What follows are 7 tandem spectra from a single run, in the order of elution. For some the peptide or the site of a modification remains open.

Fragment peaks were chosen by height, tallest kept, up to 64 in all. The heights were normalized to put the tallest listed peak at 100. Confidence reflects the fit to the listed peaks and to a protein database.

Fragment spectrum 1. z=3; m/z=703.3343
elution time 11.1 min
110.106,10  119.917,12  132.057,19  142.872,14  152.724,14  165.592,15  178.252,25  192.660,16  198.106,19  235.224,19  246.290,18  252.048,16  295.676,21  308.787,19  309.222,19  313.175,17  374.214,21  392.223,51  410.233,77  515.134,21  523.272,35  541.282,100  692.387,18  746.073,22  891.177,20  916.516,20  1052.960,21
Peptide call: [+229.1629]-AMRQFAM[+15.9949]DAAAT[+79.9663]AAAQR as its M+2 isotope
How sure: 20%
Runners-up: [+229.1629]-AM[+15.9949]RQFAMDAAAT[+79.9663]AAAQR as its M+2 isotope (5%)
These differ only in where the modification sits.
Labelled peaks (first sequence): y(3) (374.21) | b(7)++ (541.28) | b(6)-H2O (916.52)

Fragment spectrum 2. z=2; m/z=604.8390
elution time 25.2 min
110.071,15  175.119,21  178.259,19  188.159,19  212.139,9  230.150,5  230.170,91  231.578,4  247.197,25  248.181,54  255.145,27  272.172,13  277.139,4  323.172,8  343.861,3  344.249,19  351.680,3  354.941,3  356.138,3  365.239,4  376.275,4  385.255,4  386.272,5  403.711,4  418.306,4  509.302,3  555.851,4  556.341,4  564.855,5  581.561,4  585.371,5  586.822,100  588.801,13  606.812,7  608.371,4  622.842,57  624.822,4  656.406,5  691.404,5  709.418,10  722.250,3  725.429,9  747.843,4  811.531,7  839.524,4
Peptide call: [+229.1629]-RS[+79.9663]AVTLPR
How sure: 98%
Labelled peaks: y(1) (175.12) | y(2) (272.17) | y(3) (385.26) | y(5) (585.37) | y(6) (656.41) | b(1) (386.27) | y(2)-NH3 (255.15) | y(7)-H3PO4 (725.43) | b(5)-H2O++ (403.71) | b(6)-H3PO4 (839.52) | p-H3PO4++ (555.85) | tag ion (230.17)

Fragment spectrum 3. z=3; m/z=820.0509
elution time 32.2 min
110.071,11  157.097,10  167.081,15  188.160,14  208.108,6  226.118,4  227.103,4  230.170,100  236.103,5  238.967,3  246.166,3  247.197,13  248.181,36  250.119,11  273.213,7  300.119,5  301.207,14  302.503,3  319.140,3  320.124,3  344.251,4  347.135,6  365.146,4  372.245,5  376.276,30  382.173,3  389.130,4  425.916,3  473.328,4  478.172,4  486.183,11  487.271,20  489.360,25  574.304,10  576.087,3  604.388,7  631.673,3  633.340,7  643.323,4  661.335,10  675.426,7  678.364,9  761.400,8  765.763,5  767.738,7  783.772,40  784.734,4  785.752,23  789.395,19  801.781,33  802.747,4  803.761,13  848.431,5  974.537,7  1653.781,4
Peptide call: [+229.1629]-AADSSQSES[+79.9663]PSQPSDADIK[+229.1629]
How sure: 75%
Runners-up: [+229.1629]-AADSSQS[+79.9663]ESPSQPSDADIK[+229.1629] (10%); [+229.1629]-AADSSQSESPS[+79.9663]QPSDADIK[+229.1629] (10%)
These differ only in where the modification sits.
Labelled peaks (first sequence): y(1) (376.28) | y(2) (489.36) | y(3) (604.39) | y(4) (675.43) | y(7) (974.54) | b(1) (301.21) | b(2) (372.25) | b(3) (487.27) | b(4) (574.30) | b(5) (661.34) | b(6) (789.40) | b(5)-H2O (643.32) | a(1) (273.21) | a(2) (344.25) | a(5) (633.34) | a(6) (761.40) | internal PSD (300.12) | internal SDAD (389.13) | internal PSDAD (486.18) | tag ion (230.17)

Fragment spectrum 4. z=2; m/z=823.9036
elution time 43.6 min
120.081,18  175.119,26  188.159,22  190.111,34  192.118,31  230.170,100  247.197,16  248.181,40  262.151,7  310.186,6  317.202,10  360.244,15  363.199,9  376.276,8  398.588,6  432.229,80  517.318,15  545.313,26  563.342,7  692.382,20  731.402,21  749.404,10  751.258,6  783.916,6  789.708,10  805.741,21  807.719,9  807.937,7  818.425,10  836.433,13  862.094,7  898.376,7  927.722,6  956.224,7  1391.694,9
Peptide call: [+229.1629]-SDIFGS[+79.9663]PVTATSR
How sure: 90%
Runners-up: [+229.1629]-SDIFGSPVT[+79.9663]ATSR (5%)
These differ only in where the modification sits.
Labelled peaks (first sequence): y(1) (175.12) | y(2) (262.15) | y(3) (363.20) | y(7) (731.40) | b(1) (317.20) | b(2) (432.23) | b(3) (545.31) | b(4) (692.38) | b(5) (749.40) | b(6)-H3PO4 (818.43) | a(3) (517.32) | imm(F) (120.08) | tag ion (230.17)

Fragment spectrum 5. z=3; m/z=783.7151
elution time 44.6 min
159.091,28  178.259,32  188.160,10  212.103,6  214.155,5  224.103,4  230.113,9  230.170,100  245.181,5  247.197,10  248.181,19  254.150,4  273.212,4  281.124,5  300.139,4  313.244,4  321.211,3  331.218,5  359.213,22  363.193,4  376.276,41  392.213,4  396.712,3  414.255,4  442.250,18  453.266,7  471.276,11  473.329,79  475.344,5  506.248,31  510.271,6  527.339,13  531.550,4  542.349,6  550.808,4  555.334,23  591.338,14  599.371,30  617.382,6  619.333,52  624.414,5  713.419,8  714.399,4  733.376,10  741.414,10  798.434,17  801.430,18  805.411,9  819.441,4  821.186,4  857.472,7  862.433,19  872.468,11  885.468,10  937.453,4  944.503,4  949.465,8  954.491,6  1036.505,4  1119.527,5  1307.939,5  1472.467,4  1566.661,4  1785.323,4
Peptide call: [+229.1629]-EM[+15.9949]LWGSSTQLASDGS[+79.9663]PK[+229.1629] as its M+1 isotope
How sure: 90%
Runners-up: [+229.1629]-EM[+15.9949]LWGSSTQLAS[+79.9663]DGSPK[+229.1629] as its M+1 isotope (5%)
These differ only in where the modification sits.
Labelled peaks (first sequence): y(1) (376.28) | y(2) (473.33) | b(1) (359.21) | b(2) (506.25) | b(3) (619.33) | b(4) (805.41) | b(5) (862.43) | b(6) (949.47) | b(7) (1036.51) | y(3)-H3PO4 (542.35) | y(4)-H3PO4 (599.37) | y(5)-H3PO4 (714.40) | y(6)-H3PO4 (801.43) | y(7)-H3PO4 (872.47) | b(2)-CH4SO (442.25) | b(3)-CH4SO (555.33) | b(4)-CH4SO (741.41) | b(5)-CH4SO (798.43) | b(6)-CH4SO (885.47) | b(8)-H2O (1119.53) | a(1) (331.22) | a(3) (591.34) | internal TQ-H2O (212.10) | internal TQ (230.11) | imm(W) (159.09) | tag ion (230.17)

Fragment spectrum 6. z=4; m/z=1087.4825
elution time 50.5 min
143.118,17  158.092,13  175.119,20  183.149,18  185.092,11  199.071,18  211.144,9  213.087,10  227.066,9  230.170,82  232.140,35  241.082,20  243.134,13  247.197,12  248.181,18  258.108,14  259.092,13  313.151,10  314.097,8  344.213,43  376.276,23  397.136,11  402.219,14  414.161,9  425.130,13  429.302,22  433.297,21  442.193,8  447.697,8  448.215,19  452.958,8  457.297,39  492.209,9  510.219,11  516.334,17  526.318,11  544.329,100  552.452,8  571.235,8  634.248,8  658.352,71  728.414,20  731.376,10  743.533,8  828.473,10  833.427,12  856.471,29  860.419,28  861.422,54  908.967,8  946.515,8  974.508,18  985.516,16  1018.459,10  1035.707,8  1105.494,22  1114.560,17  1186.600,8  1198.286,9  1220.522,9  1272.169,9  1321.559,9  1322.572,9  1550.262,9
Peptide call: [+229.1629]-NLSPSQEEAGLEDGVS[+79.9663]GEISDTELEQTDSC[+57.0215]AEPLSEGR as its M+2 isotope
How sure: 35%
Runners-up: [+229.1629]-NLSPSQEEAGLEDGVSGEIS[+79.9663]DTELEQTDSC[+57.0215]AEPLSEGR as its M+2 isotope (30%); [+229.1629]-NLSPSQEEAGLEDGVSGEISDT[+79.9663]ELEQTDSC[+57.0215]AEPLSEGR as its M+2 isotope (15%); [+229.1629]-NLSPSQEEAGLEDGVSGEISDTELEQT[+79.9663]DSC[+57.0215]AEPLSEGR as its M+2 isotope (5%)
These differ only in where the modification sits.
Labelled peaks (first sequence): y(1) (175.12) | y(2) (232.14) | y(4) (448.22) | y(6) (658.35) | y(9) (1018.46) | y(10) (1105.49) | y(11) (1220.52) | y(12) (1321.56) | b(1) (344.21) | b(2) (457.30) | b(3) (544.33) | b(5) (728.41) | b(6) (856.47) | b(7) (985.52) | b(8) (1114.56) | y(1)-NH3 (158.09) | b(3)-H2O (526.32) | a(2) (429.30) | a(3) (516.33) | a(6) (828.47) | internal PL-CO (183.15) | internal SP (185.09) | internal PL (211.14) | internal EE-H2O (241.08) | internal LE (243.13) | internal QE (258.11) | internal EE (259.09) | internal PSQ (313.15) | internal PSQE (442.19) | internal PSQEE (571.24) | tag ion (230.17) | y(12) isotope (1322.57)

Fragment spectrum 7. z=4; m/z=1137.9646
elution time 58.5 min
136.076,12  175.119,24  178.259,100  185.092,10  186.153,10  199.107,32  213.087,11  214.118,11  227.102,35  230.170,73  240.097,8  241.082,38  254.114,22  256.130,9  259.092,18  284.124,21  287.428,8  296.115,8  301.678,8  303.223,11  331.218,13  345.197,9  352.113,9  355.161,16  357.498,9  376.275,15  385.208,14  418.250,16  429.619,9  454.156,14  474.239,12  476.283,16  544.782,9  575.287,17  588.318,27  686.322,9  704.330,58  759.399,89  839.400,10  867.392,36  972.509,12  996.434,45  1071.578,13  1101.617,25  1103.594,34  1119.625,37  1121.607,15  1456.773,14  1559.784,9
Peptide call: [+229.1629]-DETEYEYS[+79.9663]GSEEEEEEVPEQEGEPSS[+79.9663]IVNVPGESTLR as its M+1 isotope
How sure: 15%
Runners-up: [+229.1629]-DETEYEYS[+79.9663]GSEEEEEEVPEQEGEPS[+79.9663]SIVNVPGESTLR as its M+1 isotope (15%); [+229.1629]-DETEYEYSGS[+79.9663]EEEEEEVPEQEGEPSS[+79.9663]IVNVPGESTLR as its M+1 isotope (10%); [+229.1629]-DETEYEYS[+79.9663]GS[+79.9663]EEEEEEVPEQEGEPSSIVNVPGESTLR as its M+1 isotope (10%)
These differ only in where the modification sits.
Labelled peaks (first sequence): y(1) (175.12) | y(4) (476.28) | y(7) (759.40) | y(9) (972.51) | y(10) (1071.58) | b(1) (345.20) | b(2) (474.24) | b(3) (575.29) | b(4) (704.33) | b(5) (867.39) | b(6) (996.43) | b(4)-H2O (686.32) | a(5) (839.40) | internal GEP (284.12) | internal PEQ (355.16) | imm(Y) (136.08) | tag ion (230.17)

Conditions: Derived from Homo sapiens. Sample details: strain: SGBS; material: preadipocyte cells; extract: TiO2-enriched phosphopeptides; multiplexed conditions: control and GPR146 knockdown, 3 replicates each. Proteolysis was carried out with trypsin. Note that the data were acquired on Orbitrap Fusion Lumos with HCD fragmentation.